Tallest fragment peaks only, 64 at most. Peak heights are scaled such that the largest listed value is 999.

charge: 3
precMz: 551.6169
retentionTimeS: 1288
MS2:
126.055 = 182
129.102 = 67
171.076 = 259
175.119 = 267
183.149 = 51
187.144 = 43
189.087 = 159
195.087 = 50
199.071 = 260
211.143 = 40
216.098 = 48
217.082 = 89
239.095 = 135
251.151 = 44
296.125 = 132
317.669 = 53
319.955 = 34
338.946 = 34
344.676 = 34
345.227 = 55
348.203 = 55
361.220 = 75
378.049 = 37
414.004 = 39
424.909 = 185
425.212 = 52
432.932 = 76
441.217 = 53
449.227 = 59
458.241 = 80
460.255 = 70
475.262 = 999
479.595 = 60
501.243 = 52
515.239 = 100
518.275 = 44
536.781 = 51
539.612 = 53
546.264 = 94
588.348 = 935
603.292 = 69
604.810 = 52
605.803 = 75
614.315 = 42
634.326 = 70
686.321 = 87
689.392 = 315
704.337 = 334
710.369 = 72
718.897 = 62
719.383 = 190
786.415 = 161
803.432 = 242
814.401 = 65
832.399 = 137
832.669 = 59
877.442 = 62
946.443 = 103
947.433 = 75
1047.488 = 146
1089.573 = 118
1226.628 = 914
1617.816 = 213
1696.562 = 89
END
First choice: ESPLHGTQNTINK(cm)R, probability 75%
Precursor neutral mass: 1651.829 Da
Fragment annotation: y1 = 175.12, internal-PL-CO = 183.15, a2 = 189.09, internal-HG = 195.09, b2-H2O = 199.07, internal-PL = 211.14, internal-NT = 216.10, b2 = 217.08, internal-LH = 251.15, b3-H2O = 296.13, internal-PLH = 348.20, y2 = 361.22, y3-NH3 = 458.24, y3 = 475.26, y12^3 = 479.60, y9-NH3^2 = 536.78, b5-H2O = 546.26, y4 = 588.35, b6-H2O = 603.29, y10-H2O^2 = 604.81, y5 = 689.39, b7-H2O = 704.34, y12-NH3^2 = 710.37, y12^2 = 718.90, y6-NH3 = 786.42, y6 = 803.43, b8-H2O = 832.40, b9-H2O = 946.44, b9-NH3 = 947.43, b10-H2O = 1047.49, y9 = 1089.57, y10 = 1226.63

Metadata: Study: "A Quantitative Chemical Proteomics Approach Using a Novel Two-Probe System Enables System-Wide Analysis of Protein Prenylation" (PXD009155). Species listed for the study: Homo sapiens and Mus musculus. Proteins were subjected to digestion with trypsin. For these measurements the instrument was Q Exactive.